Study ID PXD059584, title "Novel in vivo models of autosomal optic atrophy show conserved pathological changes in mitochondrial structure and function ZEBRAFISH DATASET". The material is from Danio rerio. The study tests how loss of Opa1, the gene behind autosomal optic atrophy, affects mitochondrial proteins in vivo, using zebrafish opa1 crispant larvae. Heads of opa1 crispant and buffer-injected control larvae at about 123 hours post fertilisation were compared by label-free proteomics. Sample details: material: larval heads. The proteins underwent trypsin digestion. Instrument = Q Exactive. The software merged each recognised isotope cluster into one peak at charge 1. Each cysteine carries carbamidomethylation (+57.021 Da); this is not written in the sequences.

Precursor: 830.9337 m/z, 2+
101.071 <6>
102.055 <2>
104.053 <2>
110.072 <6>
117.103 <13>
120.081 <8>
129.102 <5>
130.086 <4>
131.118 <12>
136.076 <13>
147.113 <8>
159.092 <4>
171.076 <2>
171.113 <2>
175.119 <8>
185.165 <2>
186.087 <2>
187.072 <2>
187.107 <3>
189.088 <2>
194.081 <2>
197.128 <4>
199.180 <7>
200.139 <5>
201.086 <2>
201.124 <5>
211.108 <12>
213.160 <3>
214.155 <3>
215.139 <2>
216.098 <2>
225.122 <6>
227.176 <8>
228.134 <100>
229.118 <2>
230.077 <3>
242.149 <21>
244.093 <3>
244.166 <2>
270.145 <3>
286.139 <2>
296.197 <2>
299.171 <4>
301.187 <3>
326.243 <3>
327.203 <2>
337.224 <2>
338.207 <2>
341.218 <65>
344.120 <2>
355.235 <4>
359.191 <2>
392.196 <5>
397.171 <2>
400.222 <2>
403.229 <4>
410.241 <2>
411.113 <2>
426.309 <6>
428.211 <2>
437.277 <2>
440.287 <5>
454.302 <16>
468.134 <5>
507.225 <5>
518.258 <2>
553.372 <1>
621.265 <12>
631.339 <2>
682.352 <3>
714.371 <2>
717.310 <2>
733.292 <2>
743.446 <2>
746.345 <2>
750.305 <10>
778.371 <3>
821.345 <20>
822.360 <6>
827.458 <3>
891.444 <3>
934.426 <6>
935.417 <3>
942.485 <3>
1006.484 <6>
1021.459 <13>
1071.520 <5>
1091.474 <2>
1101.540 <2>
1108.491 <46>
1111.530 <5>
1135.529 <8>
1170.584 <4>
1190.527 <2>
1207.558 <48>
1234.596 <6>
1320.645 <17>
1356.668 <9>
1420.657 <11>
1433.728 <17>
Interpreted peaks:
147.113 y1
392.196 y3
507.225 y4
621.265 y5
750.305 y6
821.345 y7
934.426 y8
1021.459 y9
1108.491 y10
1207.558 y11
1320.645 y12
1433.728 y13
228.134 b2
341.218 b3
454.302 b4
553.372 b5
129.102 y1-H2O
130.086 y1-NH3
1091.474 y10-NH3
1190.527 y11-NH3
211.108 b2-NH3
437.277 b4-NH3
200.139 a2
426.309 a4
185.165 IV-CO internal
187.107 VS internal
199.180 LI-CO internal
201.086 AE internal
201.124 SI internal
213.160 IV internal
214.155 QL-CO internal
216.098 EN-CO internal
227.176 LI internal
230.077 ND internal
242.149 QL internal
244.093 EN internal
326.243 LIV internal
344.120 NDN internal
355.235 QLI internal
359.191 SSIA internal
428.211 IAEN internal
101.071 imm Q
102.055 imm E
104.053 imm M
Candidate sequences: {"VQLIVSSIAENDNMK": "very strong, 99%"}
Modifications: none
Elemental formula: C70H121N19O25S
Backbone bonds with an ion: 12 of 14
Order not shown by the fragments: V1-Q2, N13-M14